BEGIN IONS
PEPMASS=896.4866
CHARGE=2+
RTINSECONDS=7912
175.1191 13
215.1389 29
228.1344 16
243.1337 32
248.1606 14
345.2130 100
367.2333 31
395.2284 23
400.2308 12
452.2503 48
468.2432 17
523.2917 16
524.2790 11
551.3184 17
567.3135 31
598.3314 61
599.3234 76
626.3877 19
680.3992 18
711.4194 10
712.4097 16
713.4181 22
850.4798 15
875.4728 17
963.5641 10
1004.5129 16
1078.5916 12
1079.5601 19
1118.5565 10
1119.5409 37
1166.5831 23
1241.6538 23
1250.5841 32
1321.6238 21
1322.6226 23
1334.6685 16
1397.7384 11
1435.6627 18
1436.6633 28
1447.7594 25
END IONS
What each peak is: 248.1606 (y2 +TK); 345.2130 (y3 +P); 626.3877 (y6 +PAI); 713.4181 (y7 +S); 850.4798 (y8 +H); 963.5641 (y9 +I); 1078.5916 (y10 +D); 1241.6538 (y11 +Y); 1397.7384 (y13 +GV); 395.2284 (b4); 452.2503 (b5 +G); 551.3184 (b6 +V); 1079.5601 (b10); 1166.5831 (b11 +S); 1334.6685 (b13 +PA); 1447.7594 (b14 +I); 367.2333 (a4); 228.1344 (int. GIG)
Candidate: (pyro)-QIGIGVYDIHSPAIPTK
ID confidence: 99%
Molecular formula: C83H130N20O24
Theoretical neutral mass: 1790.9567 Da
Intensity explained: 45%
Bond coverage: 11 of 16
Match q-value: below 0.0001
Protein match: 5-methyltetrahydropteroyltriglutamate--homocysteine methyltransferase (metE, O67606)
Species: Aquifex aeolicus
Measured neutral mass: 1790.959 Da

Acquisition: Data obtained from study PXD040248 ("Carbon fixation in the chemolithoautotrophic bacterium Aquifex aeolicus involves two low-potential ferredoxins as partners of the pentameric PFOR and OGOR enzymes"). The sample derives from Aquifex aeolicus. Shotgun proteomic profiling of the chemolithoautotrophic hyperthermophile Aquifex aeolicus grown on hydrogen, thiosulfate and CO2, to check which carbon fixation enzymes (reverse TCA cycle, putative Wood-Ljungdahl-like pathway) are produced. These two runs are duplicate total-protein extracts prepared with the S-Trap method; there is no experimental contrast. The sample: strain: VF5; material: cells; medium: SME mineral medium with thiosulfate under H2/CO2; time: late exponential phase; extract: total protein extract (5% SDS), S-Trap digestion. The proteins were cleaved with trypsin. Fragmentation: HCD; instrument: Q Exactive.